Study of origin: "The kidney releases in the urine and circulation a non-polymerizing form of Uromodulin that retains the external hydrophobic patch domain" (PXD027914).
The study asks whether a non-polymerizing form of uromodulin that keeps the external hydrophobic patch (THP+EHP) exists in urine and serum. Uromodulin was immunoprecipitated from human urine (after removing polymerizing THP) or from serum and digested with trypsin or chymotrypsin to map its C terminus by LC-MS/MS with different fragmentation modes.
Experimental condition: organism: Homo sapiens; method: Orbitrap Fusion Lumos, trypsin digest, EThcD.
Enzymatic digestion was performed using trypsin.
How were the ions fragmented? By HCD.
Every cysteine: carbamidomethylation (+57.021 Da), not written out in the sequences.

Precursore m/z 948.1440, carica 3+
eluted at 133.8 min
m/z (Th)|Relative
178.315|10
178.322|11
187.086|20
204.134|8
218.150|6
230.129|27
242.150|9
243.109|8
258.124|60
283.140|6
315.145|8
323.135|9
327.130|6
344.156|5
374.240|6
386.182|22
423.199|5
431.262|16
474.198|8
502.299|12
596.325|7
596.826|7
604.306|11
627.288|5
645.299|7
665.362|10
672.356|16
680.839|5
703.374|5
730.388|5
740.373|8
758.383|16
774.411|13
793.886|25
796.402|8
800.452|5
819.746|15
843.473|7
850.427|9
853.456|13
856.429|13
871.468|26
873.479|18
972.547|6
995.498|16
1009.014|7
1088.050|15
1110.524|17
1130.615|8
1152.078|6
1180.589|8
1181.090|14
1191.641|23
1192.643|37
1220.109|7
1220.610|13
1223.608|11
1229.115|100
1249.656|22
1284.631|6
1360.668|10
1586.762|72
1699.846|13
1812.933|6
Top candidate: AWQPGGAGTGFLLPEHLDAQMYAGGIGK [fairly confident, 90%]
PTMs: none; Elemental formula: C129H192N34O37S; Cleavages seen: 19 of 27; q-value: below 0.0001; Neutral mass: 2841.410 Da; Stretches of unproven order: A1-W2, G6-A7, G8-T9, G10-F11, P14-E15, A19-Q20, G25-I26, G27-K28
Peak labels:
- 204.134: y(2)
- 374.240: y(4)
- 431.262: y(5)
- 502.299: y(6)
- 665.362: y(7)
- 796.402: y(8)
- 995.498: y(10)
- 1110.524: y(11)
- 1223.608: y(12)
- 1360.668: y(13)
- 680.839: y(13)++
- 1586.762: y(15)
- 793.886: y(15)++
- 1699.846: y(16)
- 850.427: y(16)++
- 1812.933: y(17)
- 1009.014: y(19)++
- 1088.050: y(21)++
- 1152.078: y(23)++
- 1180.589: y(24)++
- 1229.115: y(25)++
- 819.746: y(25)+++
- 258.124: b(2)
- 386.182: b(3)
- 1220.109: y(25)-H2O++
- 1220.610: y(25)-NH3++
- 1284.631: y(26)-NH3++
- 230.129: a(2)
- 283.140: int(QPG)
- 315.145: int(WQ)
- 1181.090: y(24)++ M+1
Looks chimeric with: QNTFIQIISAGNDSHGANPDTNANLPFFKPDIEAK (4+, m/z 946.97): y(2) 218.150, b(2) 243.109, b(3) 344.156, b(5) 604.306, y(6) 672.356, y(7) 800.452, y(10) 1191.641